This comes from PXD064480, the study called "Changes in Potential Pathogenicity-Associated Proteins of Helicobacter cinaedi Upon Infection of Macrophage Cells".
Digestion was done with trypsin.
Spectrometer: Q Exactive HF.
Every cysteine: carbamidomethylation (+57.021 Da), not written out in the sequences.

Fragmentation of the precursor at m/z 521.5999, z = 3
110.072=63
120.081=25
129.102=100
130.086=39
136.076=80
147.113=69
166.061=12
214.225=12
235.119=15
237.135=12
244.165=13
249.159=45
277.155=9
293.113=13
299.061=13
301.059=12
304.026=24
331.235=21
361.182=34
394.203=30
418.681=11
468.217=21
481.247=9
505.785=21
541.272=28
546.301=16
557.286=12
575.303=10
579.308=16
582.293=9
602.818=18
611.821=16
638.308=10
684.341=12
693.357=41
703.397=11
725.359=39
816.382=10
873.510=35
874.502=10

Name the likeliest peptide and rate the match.
IYEM[+15.9949]HGLKEDALK (confidence 99%)

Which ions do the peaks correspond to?
147.113 y1; 331.235 y3; 575.303 y5; 703.397 y6; 873.510 y8; 505.785 y9^2; 579.308 y10^2; 725.359 y12^2; 277.155 b2; 129.102 y1-H2O; 130.086 y1-NH3; 557.286 y5-H2O; 693.357 y12-CH4SO^2; 249.159 a2; 293.113 YE internal; 110.072 H immonium; 136.076 Y immonium

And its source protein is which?
Tetratricopeptide repeat protein (HCCG_01575, A0ABN0BCD8), residues 11 to 23; the same sequence is also encoded elsewhere (other genes: 1).

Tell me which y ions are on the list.
y1, y3, y5, y6, y8, y9, y10 and y12.